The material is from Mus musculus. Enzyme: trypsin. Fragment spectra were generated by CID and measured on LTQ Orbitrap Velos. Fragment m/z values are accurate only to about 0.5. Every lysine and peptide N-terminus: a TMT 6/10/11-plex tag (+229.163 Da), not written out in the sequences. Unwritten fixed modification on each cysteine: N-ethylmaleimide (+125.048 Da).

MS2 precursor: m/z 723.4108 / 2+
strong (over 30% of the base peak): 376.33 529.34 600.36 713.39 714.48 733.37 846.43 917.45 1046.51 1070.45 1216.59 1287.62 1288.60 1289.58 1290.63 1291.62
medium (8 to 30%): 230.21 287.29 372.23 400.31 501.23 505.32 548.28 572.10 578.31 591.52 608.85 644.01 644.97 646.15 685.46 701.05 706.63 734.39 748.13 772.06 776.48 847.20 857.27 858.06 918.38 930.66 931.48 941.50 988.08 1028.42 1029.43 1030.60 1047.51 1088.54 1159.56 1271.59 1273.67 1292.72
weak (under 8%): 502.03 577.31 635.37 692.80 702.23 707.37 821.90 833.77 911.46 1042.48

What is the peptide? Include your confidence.
1. GLEAICEK, 0.99

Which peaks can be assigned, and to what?
287.29 [b1], 372.23 [a2], 376.33 [y1], 400.31 [b2], 501.23 [a3], 505.32 [y2], 529.34 [b3], 600.36 [b4], 685.46 [a5], 713.39 [b5], 714.48 [prec-18^2], 733.37 [y3], 734.39 [y3 M+1], 846.43 [y4], 917.45 [y5], 918.38 [y5 M+1], 941.50 [b6], 1042.48 [a7], 1046.51 [y6], 1047.51 [y6 M+1], 1070.45 [b7], 1159.56 [y7]

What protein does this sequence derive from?
Delta(24)-sterol reductase (Dhcr24, Q8VCH6), residues 247 to 254.

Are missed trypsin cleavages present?
The peptide contains none.

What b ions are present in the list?
b1, b2, b3, b4, b5, b6 and b7.

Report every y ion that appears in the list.
y1, y2, y3, y4, y5, y6 and y7.